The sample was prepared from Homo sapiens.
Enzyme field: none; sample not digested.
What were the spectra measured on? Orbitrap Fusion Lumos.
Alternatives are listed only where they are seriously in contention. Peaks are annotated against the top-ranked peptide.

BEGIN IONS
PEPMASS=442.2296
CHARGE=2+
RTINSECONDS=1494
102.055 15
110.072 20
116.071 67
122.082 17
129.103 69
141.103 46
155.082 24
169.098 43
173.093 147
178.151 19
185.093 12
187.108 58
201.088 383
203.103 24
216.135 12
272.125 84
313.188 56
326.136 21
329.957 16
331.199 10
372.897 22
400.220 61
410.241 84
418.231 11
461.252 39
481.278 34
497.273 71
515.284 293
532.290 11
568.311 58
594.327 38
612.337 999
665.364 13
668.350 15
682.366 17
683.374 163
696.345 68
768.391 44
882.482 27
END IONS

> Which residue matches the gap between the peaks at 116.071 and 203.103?
Delta = 87.032; match: serine (S) (residue mass 87.032).

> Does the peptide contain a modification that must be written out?
No, there is none to report.

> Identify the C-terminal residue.
Proline, symbol P.

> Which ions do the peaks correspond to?
102.055	imm E
116.071	y1+
141.103	int(AP-CO)
169.098	int(AP)
173.093	a2+
185.093	y2-H2O+
201.088	b2+
203.103	y2+
216.135	int(SK)
272.125	b3+
313.188	y3-H2O+
331.199	y3+
400.220	y4-H2O+
410.241	int(PPSK)
418.231	y4+
497.273	y5-H2O+
515.284	y5+
594.327	y6-H2O+
612.337	y6+
665.364	y7-H2O+
683.374	y7+
768.391	b8+

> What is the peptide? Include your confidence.
AEAPPSKSP - high, 99%

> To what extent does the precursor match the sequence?
The m/z calculates to 442.2296, so the error is -0.1 ppm.

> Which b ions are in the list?
b2, b3 and b8.

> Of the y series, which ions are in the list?
y1, y2, y3, y4, y5, y6 and y7.

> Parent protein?
RalBP1-associated Eps domain-containing protein 1 (REPS1, Q96D71), residues 394 to 402.